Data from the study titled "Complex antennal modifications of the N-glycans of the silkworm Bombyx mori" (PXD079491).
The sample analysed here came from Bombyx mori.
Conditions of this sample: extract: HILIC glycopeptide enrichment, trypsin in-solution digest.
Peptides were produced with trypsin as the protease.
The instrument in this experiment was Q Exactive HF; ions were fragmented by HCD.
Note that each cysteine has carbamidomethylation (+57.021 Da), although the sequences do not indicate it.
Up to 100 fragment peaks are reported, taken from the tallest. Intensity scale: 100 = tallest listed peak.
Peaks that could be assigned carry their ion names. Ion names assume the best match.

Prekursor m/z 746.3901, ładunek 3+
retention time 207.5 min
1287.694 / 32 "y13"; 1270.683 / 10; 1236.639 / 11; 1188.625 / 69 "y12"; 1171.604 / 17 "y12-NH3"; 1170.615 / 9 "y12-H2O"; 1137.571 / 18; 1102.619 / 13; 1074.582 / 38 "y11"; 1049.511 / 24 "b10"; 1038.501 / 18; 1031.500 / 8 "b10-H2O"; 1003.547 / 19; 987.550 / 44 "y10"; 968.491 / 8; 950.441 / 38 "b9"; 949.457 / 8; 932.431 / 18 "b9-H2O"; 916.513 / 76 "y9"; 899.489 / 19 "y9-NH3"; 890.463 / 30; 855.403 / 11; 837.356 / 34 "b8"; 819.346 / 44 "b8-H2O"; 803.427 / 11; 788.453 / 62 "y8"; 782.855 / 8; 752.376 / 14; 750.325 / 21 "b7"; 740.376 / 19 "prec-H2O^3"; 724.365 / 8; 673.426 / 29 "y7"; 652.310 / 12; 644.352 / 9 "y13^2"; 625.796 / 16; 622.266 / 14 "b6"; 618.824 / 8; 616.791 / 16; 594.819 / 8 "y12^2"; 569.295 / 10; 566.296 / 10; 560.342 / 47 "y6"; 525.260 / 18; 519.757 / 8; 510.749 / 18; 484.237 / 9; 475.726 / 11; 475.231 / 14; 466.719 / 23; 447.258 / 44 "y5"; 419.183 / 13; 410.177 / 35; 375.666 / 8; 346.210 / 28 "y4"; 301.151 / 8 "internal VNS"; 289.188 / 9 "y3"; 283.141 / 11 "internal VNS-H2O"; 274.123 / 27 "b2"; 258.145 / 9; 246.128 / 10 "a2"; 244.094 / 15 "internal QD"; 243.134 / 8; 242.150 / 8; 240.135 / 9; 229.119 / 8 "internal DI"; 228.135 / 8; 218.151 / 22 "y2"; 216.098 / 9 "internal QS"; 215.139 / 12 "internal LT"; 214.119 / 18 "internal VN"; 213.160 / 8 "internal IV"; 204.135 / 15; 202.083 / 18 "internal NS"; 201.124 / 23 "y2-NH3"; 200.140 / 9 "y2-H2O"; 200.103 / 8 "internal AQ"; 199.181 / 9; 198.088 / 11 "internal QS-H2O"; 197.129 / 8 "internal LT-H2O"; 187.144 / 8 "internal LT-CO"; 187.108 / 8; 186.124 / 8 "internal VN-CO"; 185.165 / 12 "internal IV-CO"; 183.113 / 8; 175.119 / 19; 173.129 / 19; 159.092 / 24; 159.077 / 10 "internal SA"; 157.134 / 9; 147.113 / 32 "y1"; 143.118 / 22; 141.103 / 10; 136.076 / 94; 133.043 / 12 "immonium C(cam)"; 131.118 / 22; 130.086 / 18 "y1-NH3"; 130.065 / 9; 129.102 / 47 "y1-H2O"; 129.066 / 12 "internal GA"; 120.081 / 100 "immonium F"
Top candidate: LCGSGFQSIVNSAQDILTGAAK
Assignment confidence: secure
Next best: none
Modified residues: only the fixed ones | Calculated mass: 2236.1158 Da | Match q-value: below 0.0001 | Protein match: Putative acetyl transferase (Bmat1, C6L8Q2)